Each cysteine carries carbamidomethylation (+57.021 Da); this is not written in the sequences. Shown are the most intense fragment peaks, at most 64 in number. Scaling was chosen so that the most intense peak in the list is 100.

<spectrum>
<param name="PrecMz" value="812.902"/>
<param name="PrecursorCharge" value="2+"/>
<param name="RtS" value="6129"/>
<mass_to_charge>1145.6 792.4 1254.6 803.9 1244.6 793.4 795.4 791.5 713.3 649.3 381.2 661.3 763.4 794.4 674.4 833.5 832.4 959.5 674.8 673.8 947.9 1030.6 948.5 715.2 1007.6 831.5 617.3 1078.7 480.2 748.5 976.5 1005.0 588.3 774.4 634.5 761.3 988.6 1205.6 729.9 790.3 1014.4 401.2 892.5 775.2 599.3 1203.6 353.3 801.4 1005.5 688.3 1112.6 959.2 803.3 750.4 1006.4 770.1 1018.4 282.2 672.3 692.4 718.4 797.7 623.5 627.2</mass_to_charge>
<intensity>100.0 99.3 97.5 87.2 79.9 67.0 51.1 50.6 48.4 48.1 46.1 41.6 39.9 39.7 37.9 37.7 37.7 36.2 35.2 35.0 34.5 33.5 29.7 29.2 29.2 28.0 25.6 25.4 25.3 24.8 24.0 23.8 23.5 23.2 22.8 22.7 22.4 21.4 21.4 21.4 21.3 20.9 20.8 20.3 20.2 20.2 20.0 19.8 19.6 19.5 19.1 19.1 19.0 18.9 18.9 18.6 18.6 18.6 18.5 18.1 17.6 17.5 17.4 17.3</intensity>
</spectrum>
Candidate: VPAIVDAFYGGEMGAK (prob. 90%)
Share of listed intensity explained: 28%
Bond coverage: 6 of 15
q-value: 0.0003
What each peak is: a4 = 353.3, b4 = 381.2, y9^2+ or b5 = 480.2, y7 = 649.3, y15^2+ = 763.4, b8-H2O = 795.4, parent-H2O^2+ = 803.9, y9 = 959.5, b9 = 976.5, y10 = 1030.6, y11 = 1145.6, y12 = 1244.6

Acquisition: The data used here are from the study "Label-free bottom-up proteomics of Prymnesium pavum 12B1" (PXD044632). Sample: Prymnesium parvum. Experimental condition: strain: 12B1; material: lyophilized cell pellet; extract: tryptic peptides (urea/SDS lysate). Digested with trypsin. Fragmentation by CID; spectra measured on Orbitrap Fusion. The fragment scans are low resolution (about ±0.5 m/z).